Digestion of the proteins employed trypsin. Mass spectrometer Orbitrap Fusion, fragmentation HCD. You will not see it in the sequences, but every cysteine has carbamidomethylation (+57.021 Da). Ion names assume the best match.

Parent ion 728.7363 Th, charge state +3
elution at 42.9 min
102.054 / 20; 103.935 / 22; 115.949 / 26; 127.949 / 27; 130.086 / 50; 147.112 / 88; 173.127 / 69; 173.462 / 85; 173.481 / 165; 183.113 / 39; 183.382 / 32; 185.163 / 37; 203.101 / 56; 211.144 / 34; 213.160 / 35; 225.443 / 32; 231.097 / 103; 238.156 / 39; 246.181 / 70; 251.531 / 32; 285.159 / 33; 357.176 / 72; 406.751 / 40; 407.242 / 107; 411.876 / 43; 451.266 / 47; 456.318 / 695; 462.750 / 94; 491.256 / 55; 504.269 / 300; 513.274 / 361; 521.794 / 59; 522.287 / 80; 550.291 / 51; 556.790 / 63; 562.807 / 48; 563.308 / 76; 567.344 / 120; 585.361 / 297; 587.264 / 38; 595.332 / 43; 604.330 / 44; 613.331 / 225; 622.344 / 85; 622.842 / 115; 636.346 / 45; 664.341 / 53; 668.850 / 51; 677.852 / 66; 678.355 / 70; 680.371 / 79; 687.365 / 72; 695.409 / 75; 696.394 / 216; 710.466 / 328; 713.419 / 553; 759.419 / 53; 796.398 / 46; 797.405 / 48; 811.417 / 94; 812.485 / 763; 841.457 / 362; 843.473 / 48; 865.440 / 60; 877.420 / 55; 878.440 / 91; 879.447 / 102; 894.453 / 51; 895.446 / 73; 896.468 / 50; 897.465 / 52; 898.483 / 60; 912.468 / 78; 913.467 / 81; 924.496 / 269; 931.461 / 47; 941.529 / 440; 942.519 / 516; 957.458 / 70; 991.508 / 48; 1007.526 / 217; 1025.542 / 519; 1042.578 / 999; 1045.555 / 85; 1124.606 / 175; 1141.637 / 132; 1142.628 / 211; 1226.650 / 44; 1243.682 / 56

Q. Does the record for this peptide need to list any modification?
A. No, none.

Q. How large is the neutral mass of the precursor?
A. Computed: 2183.187 Da. Method: (m/z − 1.00728) × 3.

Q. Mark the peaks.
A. 1042.578 [y9], 812.485 [y7], 456.318 [y4], 713.419 [y6], 1025.542 [b10-H2O], 942.519 [b9], 941.529 [y8], 841.457 [b8], 513.274 [b10-H2O^2], 585.361 [y5], 924.496 [b9-H2O], 613.331 [b12-H2O^2], 696.394 [y6-NH3], 1142.628 [b11], 1124.606 [b11-H2O], 1141.637 [y10], 567.344 [y5-H2O], 622.842 [b12^2+i], 231.097 [internal TE], 462.750 [b9-H2O^2], 147.112 [y1], 622.344 [b12^2], 913.467 [b17^2], 522.287 [b10^2], 695.409 [y6-H2O], 357.176 [internal EVQ], 678.355 [b13-H2O^2+i], 246.181 [y2], 677.852 [b13-H2O^2], 521.794 [y9^2], 203.101 [internal TT], 1243.682 [b12], 130.086 [y1-NH3], 562.807 [b11-H2O^2], 451.266 [b4], 406.751 [y7^2], 185.163 [a2], 213.160 [b2], 211.144 [internal PL], 102.054 [imm E]

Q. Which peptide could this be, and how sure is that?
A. IVTHGGYLTTVTEVQEPLVK (near certain, 99%)